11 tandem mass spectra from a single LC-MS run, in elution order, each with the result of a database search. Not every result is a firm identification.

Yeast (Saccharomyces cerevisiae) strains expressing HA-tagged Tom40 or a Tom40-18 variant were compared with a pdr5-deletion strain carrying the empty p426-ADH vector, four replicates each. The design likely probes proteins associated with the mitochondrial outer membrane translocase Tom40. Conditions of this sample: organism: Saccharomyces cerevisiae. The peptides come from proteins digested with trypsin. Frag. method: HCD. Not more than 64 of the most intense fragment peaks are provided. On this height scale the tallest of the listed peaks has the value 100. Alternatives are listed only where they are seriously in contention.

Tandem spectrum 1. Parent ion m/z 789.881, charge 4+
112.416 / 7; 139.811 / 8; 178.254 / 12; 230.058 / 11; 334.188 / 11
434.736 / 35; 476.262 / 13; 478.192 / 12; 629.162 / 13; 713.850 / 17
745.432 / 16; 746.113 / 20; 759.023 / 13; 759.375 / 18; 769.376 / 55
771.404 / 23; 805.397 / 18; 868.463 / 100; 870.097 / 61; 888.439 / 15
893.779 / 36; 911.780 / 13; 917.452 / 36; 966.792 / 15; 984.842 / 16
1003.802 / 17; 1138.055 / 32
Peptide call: ASTM[Oxidation]AAPVHPQQQQQPNAYSHPPAAGAQTR
Certainty: 60%
Peak labels:
| m/z | ion |
|---|---|
| 771.404 | y(8) |
| 868.463 | y(9) |
| 434.736 | y(9)(2+) |
| 769.376 | y(15)(2+) |
| 1138.055 | y(21)(2+) |
| 759.023 | y(21)(3+) |
| 870.097 | y(24)(3+) |
| 893.779 | y(25)(3+) |
| 917.452 | y(26)(3+) |
| 478.192 | b(5) |
| 888.439 | y(17)-H2O(2+) |
| 334.188 | PVH internal |

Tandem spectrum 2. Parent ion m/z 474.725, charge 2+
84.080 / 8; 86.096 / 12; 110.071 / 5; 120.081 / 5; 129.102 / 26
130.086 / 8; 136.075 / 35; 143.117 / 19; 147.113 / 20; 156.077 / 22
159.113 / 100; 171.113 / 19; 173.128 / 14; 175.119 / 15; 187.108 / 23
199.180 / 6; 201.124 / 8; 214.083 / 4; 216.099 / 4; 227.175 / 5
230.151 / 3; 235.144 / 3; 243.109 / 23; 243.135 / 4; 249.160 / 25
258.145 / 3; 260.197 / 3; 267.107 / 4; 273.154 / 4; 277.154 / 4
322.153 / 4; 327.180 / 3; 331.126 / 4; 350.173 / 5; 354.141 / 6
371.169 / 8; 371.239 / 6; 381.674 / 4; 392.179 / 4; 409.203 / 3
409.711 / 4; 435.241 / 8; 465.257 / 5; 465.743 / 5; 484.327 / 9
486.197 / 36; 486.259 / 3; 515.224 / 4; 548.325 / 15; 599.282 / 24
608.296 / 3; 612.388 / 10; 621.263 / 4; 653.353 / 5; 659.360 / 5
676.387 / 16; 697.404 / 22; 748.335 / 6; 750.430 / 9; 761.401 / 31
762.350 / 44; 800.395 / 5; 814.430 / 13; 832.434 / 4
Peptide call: SVYIDQSH
Certainty: 99%
Mods: none
Matched intensity: 50%
Peak labels:
| m/z | ion |
|---|---|
| 156.077 | y(1) |
| 243.109 | y(2) |
| 371.169 | y(3) |
| 486.197 | y(4) |
| 599.282 | y(5) |
| 762.350 | y(6) |
| 381.674 | y(6)(2+) |
| 187.108 | b(2) |
| 350.173 | b(3) |
| 354.141 | y(3)-NH3 |
| 159.113 | a(2) |
| 216.099 | QS internal |
| 249.160 | YI-CO internal |
| 277.154 | YI internal |
| 331.126 | DQS internal |
| 86.096 | imm. L/I |
| 110.071 | imm. H |
| 136.075 | imm. Y |

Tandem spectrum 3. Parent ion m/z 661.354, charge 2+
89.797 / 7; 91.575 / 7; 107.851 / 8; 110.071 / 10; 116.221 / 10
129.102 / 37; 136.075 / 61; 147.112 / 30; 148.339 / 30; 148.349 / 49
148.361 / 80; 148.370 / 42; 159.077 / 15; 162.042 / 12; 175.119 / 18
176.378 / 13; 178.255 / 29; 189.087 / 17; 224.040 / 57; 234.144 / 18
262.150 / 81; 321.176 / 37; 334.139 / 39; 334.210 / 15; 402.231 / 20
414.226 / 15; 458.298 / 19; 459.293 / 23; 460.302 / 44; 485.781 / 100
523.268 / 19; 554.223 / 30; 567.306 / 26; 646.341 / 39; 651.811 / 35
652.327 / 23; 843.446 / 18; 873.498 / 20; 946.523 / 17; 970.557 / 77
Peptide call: STYPVKPLDSSK
Certainty: 99%
Mods: none
Matched intensity: 40%
Peak labels:
| m/z | ion |
|---|---|
| 147.112 | y(1) |
| 234.144 | y(2) |
| 321.176 | y(3) |
| 646.341 | y(6) |
| 873.498 | y(8) |
| 970.557 | y(9) |
| 485.781 | y(9)(2+) |
| 567.306 | y(10)(2+) |
| 189.087 | b(2) |
| 129.102 | y(1)-H2O |
| 334.139 | b(3)-H2O |
| 136.075 | imm. Y |

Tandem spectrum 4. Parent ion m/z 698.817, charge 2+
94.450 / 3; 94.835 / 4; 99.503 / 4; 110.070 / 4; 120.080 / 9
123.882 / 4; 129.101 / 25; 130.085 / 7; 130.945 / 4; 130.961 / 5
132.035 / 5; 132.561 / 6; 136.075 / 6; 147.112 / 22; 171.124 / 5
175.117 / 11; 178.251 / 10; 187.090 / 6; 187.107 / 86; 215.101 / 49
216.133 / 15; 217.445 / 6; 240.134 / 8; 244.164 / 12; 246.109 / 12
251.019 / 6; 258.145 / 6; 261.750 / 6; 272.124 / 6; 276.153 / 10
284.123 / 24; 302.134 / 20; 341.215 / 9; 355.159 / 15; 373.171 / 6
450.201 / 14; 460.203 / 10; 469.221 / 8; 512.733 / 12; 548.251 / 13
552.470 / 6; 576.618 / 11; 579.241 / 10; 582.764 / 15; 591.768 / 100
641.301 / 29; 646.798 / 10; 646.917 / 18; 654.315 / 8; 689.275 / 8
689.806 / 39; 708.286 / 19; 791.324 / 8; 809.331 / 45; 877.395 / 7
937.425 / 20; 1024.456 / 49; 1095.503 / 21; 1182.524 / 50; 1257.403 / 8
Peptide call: DVSASKTEEC[+71.0371]EK
Certainty: 90%
Peak labels:
| m/z | ion |
|---|---|
| 147.112 | y(1) |
| 276.153 | y(2) |
| 450.201 | y(3) |
| 579.241 | y(4) |
| 708.286 | y(5) |
| 809.331 | y(6) |
| 937.425 | y(7) |
| 469.221 | y(7)(2+) |
| 1024.456 | y(8) |
| 512.733 | y(8)(2+) |
| 1095.503 | y(9) |
| 548.251 | y(9)(2+) |
| 1182.524 | y(10) |
| 591.768 | y(10)(2+) |
| 641.301 | y(11)(2+) |
| 215.101 | b(2) |
| 302.134 | b(3) |
| 373.171 | b(4) |
| 460.203 | b(5) |
| 129.101 | y(1)-H2O |
| 130.085 | y(1)-NH3 |
| 258.145 | y(2)-H2O |
| 791.324 | y(6)-H2O |
| 582.764 | y(10)-H2O(2+) |
| 284.123 | b(3)-H2O |
| 355.159 | b(4)-H2O |
| 187.107 | a(2) |
| 689.806 | precursor-H2O(2+) |
| 216.133 | SK internal |
| 246.109 | SAS internal |

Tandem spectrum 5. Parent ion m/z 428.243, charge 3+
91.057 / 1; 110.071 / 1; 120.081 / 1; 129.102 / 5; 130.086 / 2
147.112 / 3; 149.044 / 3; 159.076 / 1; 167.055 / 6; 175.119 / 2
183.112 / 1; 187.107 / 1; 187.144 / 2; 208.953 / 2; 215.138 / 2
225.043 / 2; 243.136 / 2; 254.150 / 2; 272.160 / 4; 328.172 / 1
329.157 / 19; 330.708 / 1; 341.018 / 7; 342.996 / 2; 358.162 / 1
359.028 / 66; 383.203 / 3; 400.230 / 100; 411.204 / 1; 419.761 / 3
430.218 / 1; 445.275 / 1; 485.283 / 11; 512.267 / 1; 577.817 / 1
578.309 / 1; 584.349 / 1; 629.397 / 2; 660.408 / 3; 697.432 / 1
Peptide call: KLEDHPK[Formyl]FLK
Certainty: 35%
Peak labels:
| m/z | ion |
|---|---|
| 147.112 | y(1) |
| 660.408 | y(5) |
| 330.708 | y(5)(2+) |
| 577.817 | y(9)(2+) |
| 512.267 | b(8)(2+) |
| 129.102 | y(1)-H2O |
| 130.086 | y(1)-NH3 |
| 430.218 | b(7)-NH3(2+) |
| 110.071 | imm. H |
| 120.081 | imm. F |

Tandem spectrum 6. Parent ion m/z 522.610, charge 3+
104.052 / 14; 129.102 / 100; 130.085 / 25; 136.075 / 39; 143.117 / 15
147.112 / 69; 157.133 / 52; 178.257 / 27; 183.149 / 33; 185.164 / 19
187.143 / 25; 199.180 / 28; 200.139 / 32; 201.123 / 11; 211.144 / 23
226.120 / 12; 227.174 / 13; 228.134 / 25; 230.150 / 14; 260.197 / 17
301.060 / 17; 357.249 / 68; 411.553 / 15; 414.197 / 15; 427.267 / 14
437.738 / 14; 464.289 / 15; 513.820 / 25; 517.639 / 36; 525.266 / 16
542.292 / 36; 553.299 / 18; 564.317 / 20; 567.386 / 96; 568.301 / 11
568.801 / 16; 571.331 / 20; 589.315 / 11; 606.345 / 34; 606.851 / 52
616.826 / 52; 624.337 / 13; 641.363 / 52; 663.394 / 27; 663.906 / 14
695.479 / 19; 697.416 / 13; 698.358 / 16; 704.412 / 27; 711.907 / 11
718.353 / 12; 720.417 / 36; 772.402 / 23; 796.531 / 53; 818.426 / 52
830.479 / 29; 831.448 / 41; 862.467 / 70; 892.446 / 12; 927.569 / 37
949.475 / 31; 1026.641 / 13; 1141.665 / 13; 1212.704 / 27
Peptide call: KTGTKFGFM[Oxidation]GLFSK as its M+1 isotope
Certainty: 50%
Peak labels:
| m/z | ion |
|---|---|
| 147.112 | y(1) |
| 698.358 | y(6) |
| 525.266 | y(9)(2+) |
| 589.315 | y(10)(2+) |
| 230.150 | b(2) |
| 663.394 | b(6) |
| 720.417 | b(7) |
| 130.085 | y(1)-NH3 |
| 104.052 | imm. M |

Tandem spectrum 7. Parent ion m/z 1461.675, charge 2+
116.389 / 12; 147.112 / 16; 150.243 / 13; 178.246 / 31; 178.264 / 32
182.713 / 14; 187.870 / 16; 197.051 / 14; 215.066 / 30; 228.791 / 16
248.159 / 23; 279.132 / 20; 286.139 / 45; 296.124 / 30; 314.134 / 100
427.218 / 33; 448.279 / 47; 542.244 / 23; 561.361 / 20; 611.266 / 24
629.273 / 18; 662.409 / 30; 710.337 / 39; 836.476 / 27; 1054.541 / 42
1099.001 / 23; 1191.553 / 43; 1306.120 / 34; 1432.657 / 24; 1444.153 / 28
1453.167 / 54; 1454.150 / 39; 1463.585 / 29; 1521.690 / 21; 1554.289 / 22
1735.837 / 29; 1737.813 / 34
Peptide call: [Acetyl]-DGVLDSVTDQDSKDSTYSMSSTLSLTK
Certainty: 90%
Mods: acetylation on the N-terminus
Matched intensity: 57%
Peak labels:
| m/z | ion |
|---|---|
| 147.112 | y(1) |
| 248.159 | y(2) |
| 448.279 | y(4) |
| 561.361 | y(5) |
| 662.409 | y(6) |
| 836.476 | y(8) |
| 1054.541 | y(10) |
| 1735.837 | y(16) |
| 215.066 | b(2) |
| 314.134 | b(3) |
| 427.218 | b(4) |
| 542.244 | b(5) |
| 629.273 | b(6) |
| 296.124 | b(3)-H2O |
| 611.266 | b(6)-H2O |
| 710.337 | b(7)-H2O |
| 286.139 | a(3) |
| 1453.167 | precursor-NH3(2+) |

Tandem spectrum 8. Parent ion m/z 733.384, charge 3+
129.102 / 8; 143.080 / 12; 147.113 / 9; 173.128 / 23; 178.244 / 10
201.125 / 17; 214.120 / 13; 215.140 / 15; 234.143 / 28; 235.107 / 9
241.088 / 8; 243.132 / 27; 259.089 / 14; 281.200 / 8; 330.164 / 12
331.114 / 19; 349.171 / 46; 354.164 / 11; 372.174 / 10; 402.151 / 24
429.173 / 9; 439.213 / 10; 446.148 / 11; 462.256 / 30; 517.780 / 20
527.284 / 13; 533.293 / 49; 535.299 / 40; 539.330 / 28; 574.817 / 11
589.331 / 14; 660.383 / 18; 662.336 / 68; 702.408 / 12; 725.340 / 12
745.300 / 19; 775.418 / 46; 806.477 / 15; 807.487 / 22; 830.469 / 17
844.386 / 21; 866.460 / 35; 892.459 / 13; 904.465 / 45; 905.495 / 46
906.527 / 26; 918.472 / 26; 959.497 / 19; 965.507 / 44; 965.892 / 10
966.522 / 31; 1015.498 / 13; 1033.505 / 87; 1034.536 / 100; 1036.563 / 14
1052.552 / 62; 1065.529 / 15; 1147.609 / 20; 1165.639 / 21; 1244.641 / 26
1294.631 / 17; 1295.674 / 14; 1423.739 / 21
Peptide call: AAAIAHPSFVSIEEIEAIDSK
Certainty: 99%
Mods: none
Matched intensity: 58%
Peak labels:
| m/z | ion |
|---|---|
| 147.113 | y(1) |
| 234.143 | y(2) |
| 349.171 | y(3) |
| 462.256 | y(4) |
| 533.293 | y(5) |
| 662.336 | y(6) |
| 775.418 | y(7) |
| 904.465 | y(8) |
| 1033.505 | y(9) |
| 143.080 | b(2) |
| 214.120 | b(3) |
| 535.299 | b(6) |
| 866.460 | b(9) |
| 1052.552 | b(11) |
| 1165.639 | b(12) |
| 1423.739 | b(14) |
| 129.102 | y(1)-H2O |
| 1015.498 | y(9)-H2O |
| 1034.536 | b(11)-H2O |
| 517.780 | b(11)-H2O(2+) |
| 173.128 | SI-CO internal |
| 201.125 | SI internal |
| 215.140 | IE-CO internal |
| 235.107 | SF internal |
| 243.132 | IE internal |
| 330.164 | SIE internal |
| 354.164 | IEE-H2O internal |
| 372.174 | IEE internal |

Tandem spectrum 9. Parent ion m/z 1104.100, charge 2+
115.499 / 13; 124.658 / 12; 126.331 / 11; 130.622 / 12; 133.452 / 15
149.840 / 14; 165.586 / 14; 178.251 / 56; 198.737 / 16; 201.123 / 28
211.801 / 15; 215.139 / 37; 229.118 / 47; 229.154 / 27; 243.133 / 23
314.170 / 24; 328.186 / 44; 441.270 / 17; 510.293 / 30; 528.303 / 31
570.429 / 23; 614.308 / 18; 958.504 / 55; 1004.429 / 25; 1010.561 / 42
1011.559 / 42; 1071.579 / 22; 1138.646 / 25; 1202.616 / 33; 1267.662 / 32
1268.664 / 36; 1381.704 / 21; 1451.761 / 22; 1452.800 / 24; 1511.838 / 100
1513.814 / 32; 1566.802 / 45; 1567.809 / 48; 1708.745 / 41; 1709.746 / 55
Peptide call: TLLEAIDAIEQPSRPTDKPL
Certainty: 90%
Mods: none
Matched intensity: 36%
Peak labels:
| m/z | ion |
|---|---|
| 229.154 | y(2) |
| 1010.561 | y(9) |
| 1267.662 | y(11) |
| 1451.761 | y(13) |
| 1566.802 | y(14) |
| 215.139 | b(2) |
| 528.303 | b(5) |
| 1381.704 | b(13) |
| 510.293 | b(5)-H2O |
| 314.170 | LEA internal |
| 1011.559 | y(9) 13C |
| 1268.664 | y(11) 13C |
| 1567.809 | y(14) 13C |

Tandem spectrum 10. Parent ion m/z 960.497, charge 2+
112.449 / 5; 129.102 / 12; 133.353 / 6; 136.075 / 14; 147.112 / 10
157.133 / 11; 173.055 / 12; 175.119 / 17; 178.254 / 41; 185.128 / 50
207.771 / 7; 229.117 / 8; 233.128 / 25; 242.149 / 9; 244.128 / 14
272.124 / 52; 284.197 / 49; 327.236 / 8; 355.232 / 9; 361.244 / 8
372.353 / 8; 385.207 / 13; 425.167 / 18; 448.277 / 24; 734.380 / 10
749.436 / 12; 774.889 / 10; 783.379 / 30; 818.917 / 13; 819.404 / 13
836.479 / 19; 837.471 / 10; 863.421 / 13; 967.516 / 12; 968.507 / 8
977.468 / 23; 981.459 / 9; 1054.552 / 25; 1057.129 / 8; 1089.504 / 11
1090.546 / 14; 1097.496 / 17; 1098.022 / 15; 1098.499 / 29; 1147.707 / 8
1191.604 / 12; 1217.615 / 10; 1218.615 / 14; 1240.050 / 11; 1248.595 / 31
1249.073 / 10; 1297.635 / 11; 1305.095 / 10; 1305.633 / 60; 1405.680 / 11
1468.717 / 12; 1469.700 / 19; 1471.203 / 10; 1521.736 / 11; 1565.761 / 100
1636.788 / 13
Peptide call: IAVAPYGGTLNELW[Dioxidation]LDR
Certainty: 85%
Mods: dioxidation on W14
Matched intensity: 44%
Peak labels:
| m/z | ion |
|---|---|
| 175.119 | y(1) |
| 734.380 | y(5) |
| 863.421 | y(6) |
| 977.468 | y(7) |
| 1090.546 | y(8) |
| 1191.604 | y(9) |
| 1305.633 | y(11) |
| 1468.717 | y(12) |
| 1565.761 | y(13) |
| 783.379 | y(13)(2+) |
| 1636.788 | y(14) |
| 818.917 | y(14)(2+) |
| 185.128 | b(2) |
| 284.197 | b(3) |
| 355.232 | b(4) |
| 157.133 | a(2) |
| 327.236 | a(4) |
| 229.117 | LD internal |
| 242.149 | AVA internal |
| 136.075 | imm. Y |

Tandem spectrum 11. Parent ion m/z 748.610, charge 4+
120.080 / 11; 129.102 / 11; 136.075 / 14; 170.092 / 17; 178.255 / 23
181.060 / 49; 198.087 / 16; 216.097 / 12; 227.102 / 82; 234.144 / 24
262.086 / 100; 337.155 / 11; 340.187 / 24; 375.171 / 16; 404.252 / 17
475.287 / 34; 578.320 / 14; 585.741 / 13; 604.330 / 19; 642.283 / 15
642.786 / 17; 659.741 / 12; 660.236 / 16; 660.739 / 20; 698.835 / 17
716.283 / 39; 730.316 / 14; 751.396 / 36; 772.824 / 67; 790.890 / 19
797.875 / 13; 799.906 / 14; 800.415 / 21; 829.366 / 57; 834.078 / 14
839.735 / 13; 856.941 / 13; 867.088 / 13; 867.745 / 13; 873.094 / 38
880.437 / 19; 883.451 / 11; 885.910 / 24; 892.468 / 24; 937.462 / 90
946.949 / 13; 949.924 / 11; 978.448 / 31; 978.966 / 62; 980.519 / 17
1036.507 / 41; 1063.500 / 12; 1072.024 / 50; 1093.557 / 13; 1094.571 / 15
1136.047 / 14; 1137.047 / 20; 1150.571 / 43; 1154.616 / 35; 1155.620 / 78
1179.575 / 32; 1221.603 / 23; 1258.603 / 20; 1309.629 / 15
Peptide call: NM[Oxidation]ITGTSQADC[Propionamide]AILIIAGGVGEFEAGISK, carrying a potassium ion in place of a proton (+37.956 Da) at an undetermined site
Certainty: 40%
Peak labels:
| m/z | ion |
|---|---|
| 234.144 | y(2) |
| 404.252 | y(4) |
| 475.287 | y(5) |
| 604.330 | y(6) |
| 751.396 | y(7) |
| 880.437 | y(8) |
| 937.462 | y(9) |
| 1093.557 | y(11) |
| 1150.571 | y(12) |
| 1221.603 | y(13) |
| 1036.507 | y(20)(2+) |
| 1072.024 | y(21)(2+) |
| 1136.047 | y(22)(2+) |
| 1179.575 | y(23)(2+) |
| 1258.603 | y(25)(2+) |
| 262.086 | b(2) |
| 375.171 | b(3) |
| 129.102 | y(1)-H2O |
| 1063.500 | y(21)-NH3(2+) |
| 198.087 | b(2)-CH4SO |
| 120.080 | imm. F |